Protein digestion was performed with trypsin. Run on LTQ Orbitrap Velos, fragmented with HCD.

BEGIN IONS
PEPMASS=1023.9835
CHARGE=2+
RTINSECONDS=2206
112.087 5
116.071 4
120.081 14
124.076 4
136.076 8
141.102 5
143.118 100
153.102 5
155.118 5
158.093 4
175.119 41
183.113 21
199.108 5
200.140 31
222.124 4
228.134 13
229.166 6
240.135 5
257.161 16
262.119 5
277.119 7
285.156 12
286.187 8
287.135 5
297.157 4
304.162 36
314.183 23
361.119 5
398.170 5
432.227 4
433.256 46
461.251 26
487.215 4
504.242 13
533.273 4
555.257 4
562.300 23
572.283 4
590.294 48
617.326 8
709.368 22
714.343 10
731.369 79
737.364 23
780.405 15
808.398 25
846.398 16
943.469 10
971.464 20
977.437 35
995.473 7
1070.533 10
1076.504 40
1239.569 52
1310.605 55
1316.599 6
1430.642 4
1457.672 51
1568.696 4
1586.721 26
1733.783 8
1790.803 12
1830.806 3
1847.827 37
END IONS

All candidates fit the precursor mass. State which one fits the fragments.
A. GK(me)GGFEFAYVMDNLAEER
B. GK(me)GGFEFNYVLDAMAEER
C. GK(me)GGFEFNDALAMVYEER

Option A, GK(me)GGFEFAYVMDNLAEER. Tally of matched b and y ions: 27 for A, 16 for B and 15 for C.

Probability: 90%
Identified fragments:
- 731.369: y6+
- 1310.605: y11+
- 1239.569: y10+
- 1457.672: y12+
- 590.294: b6+
- 433.256: a5+
- 175.119: y1+
- 1076.504: y9+
- 1847.827: y16+
- 304.162: y2+
- 977.437: y8+
- 200.140: b2+
- 461.251: b5+
- 1586.721: y13+
- 808.398: b8+
- 737.364: b7+
- 314.183: b4+
- 562.300: a6+
- 709.368: a7+
- 183.113: b2-NH3+
- 971.464: b9+
- 257.161: b3+
- 846.398: y7+
- 780.405: a8+
- 120.081: imm. F
- 228.134: internal NL
- 504.242: y4+
- 1790.803: y15+
- 1070.533: b10+
- 943.469: a9+
- 714.343: y6-NH3+
- 1733.783: y14+
- 286.187: a4+
- 136.076: imm. Y
- 617.326: y5+
- 995.473: y17++
- 277.119: internal FE
- 229.166: a3+
- 1316.599: b12+
- 262.119: internal GGF
- 361.119: internal MDN
- 112.087: imm. R-NH3
- 240.135: b3-NH3+
- 287.135: y2-NH3+
- 158.093: y1-NH3+
- 1430.642: b13+
- 487.215: y4-NH3+
- 572.283: b6-H2O+
- 297.157: b4-NH3+
- 1568.696: y13-H2O+
- 1830.806: y16-NH3+